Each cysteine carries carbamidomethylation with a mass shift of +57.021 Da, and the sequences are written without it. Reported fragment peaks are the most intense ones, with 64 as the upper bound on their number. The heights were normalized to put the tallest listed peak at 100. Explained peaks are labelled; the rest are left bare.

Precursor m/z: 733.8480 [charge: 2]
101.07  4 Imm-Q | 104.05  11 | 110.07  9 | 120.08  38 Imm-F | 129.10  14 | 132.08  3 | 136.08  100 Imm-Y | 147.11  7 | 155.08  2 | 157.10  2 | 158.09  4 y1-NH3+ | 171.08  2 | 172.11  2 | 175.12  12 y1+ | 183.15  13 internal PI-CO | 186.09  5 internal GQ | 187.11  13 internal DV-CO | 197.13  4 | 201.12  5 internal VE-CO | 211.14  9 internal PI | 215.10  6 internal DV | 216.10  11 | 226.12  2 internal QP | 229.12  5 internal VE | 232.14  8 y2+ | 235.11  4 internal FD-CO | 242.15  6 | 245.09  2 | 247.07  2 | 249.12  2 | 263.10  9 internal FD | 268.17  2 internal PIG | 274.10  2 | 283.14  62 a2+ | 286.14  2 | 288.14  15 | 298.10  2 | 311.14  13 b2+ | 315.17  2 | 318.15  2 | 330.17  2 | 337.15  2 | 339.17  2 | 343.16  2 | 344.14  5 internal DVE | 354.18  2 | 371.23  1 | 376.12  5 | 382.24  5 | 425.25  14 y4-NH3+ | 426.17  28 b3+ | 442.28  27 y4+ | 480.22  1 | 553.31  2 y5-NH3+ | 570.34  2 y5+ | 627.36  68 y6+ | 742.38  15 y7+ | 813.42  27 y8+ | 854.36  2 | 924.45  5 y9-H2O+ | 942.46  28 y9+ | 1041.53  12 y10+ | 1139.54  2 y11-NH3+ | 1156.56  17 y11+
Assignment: YFDVEADGQPIGR
Confidence in the match: confident
Alternatives: nothing close
Modifications: none | Share of listed intensity explained: 82% | Backbone bonds with an ion: 10 of 12 | Organism: Saccharomyces cerevisiae | Peptide ends: one end was not made by the enzyme | Residues the ladder does not order: Y1-F2, P10-I11

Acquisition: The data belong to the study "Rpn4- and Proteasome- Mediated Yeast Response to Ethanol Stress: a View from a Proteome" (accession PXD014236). The sample was taken from Saccharomyces cerevisiae. Baker's yeast strains (wild type, RPN4 deletion, and reduced-proteasome PRE1 promoter mutant) were exposed briefly to ethanol. The proteomes were compared to see how the ubiquitin-proteasome system and Rpn4 shape the ethanol stress response. Recorded for this sample: medium: YPD. The peptides result from digestion with trypsin. Spectra were acquired on Q Exactive HF.